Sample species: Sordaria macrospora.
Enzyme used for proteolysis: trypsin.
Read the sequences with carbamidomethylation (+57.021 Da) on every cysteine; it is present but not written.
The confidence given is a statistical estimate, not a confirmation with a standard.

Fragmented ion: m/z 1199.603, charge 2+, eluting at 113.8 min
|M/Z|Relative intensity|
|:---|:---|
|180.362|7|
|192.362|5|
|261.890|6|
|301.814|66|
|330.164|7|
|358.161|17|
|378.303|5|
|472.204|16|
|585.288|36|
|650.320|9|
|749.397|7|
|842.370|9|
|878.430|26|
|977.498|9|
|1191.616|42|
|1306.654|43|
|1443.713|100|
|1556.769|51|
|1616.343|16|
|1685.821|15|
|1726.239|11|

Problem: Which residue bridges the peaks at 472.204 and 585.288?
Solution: Taking the difference yields 113.084, in agreement with leucine or isoleucine (L/I), residue mass 113.084.

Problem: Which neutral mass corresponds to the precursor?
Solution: 2397.191 Da, the result of (m/z minus 1.00728) times 2.

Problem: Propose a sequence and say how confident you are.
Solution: [Acetyl]-SDINLQEIHDTLVEVAFEAGR [99%]

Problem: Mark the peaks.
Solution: 650.320 (y6), 749.397 (y7), 878.430 (y8), 977.498 (y9), 1191.616 (y11), 1306.654 (y12), 1443.713 (y13), 1556.769 (y14), 1685.821 (y15), 358.161 (b3), 472.204 (b4), 585.288 (b5), 842.370 (b7), 330.164 (a3)

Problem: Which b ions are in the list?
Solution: b3, b4, b5 and b7.

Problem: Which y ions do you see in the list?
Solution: y6, y7, y8, y9, y11, y12, y13, y14 and y15.

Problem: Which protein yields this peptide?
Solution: Inositol-1-monophosphatase (SMACR_00999, A0A8S8ZN28), residues 2 to 22.

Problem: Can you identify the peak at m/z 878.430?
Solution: For m/z 878.430, the assignment is y8: the last 8 residues (EVAFEAGR), charge 1+.